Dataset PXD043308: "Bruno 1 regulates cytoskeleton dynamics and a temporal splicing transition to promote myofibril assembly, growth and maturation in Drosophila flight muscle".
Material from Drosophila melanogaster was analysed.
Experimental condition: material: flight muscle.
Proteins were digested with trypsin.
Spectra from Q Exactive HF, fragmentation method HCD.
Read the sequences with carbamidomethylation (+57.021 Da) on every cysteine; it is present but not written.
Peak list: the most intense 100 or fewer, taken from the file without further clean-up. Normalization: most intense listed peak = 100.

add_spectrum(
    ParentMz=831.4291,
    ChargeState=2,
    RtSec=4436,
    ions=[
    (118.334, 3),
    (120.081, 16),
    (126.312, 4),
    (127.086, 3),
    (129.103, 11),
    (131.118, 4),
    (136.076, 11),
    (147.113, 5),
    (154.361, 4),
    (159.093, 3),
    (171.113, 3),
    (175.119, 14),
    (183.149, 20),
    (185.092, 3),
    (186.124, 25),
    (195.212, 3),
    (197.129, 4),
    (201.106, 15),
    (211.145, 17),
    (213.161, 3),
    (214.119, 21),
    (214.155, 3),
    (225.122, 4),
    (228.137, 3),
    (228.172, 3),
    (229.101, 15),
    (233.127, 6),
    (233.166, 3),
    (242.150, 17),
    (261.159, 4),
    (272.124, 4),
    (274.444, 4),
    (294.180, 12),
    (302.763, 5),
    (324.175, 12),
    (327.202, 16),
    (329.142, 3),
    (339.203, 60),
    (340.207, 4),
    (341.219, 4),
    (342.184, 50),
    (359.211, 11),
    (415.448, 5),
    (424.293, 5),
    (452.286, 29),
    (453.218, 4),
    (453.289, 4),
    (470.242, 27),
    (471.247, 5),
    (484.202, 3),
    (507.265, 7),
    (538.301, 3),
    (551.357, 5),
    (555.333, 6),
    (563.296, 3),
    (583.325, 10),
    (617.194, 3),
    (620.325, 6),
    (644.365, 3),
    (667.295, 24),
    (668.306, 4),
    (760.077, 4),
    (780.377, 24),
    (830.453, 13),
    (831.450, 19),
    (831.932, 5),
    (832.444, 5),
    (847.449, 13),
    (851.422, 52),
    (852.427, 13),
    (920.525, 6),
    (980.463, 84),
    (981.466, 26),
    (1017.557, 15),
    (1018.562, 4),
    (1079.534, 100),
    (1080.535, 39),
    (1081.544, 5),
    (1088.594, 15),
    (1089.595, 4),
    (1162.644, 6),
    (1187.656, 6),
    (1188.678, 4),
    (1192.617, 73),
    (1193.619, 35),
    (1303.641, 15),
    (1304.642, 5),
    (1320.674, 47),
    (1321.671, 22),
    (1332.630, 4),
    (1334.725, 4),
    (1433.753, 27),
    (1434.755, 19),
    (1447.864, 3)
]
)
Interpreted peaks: 175.119 y1 +R, 507.265 y4 +GFQ, 667.295 y5 +C, 780.377 y6 +L, 851.422 y7 +A, 980.463 y8 +E, 1079.534 y9 +V, 1192.617 y10 +L, 1320.674 y11 +Q, 1433.753 y12 +L, 229.101 b2 +MP, 342.184 b3 +L, 470.242 b4 +Q, 583.325 b5 +L, 1303.641 y11-17, 324.175 b3-18, 453.218 b4-17, 201.106 a2, 555.333 a5, 183.149 int. PL-28, 211.145 int. PL, 213.161 int. LV, 214.155 int. LQ-28, 242.150 int. LQ, 339.203 int. PLQ, 341.219 int. QLV, 452.286 int. PLQL, 551.357 int. PLQLV, 120.081 imm. F, 340.207 int. PLQ isotope, 453.289 int. PLQL isotope, 471.247 b4 isotope, 852.427 y7 isotope, 981.466 y8 isotope, 1080.535 y9 isotope, 1081.544 y9 2nd isotope, 1193.619 y10 isotope, 1304.642 y11-17 isotope, 1321.671 y11 isotope, 1434.755 y12 isotope
Call: MPLQLVEALCGFQR (almost certain, 99%)
PTMs: only the fixed ones | Chemical formula: C73H120N20O20S2 | Calculated monoisotopic mass: 1660.8429 Da | Error: +0.4 ppm | Share of listed intensity explained: 73% | Backbone bonds with an ion: 10 of 13 | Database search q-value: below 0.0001 | Measured neutral mass: 1660.844 Da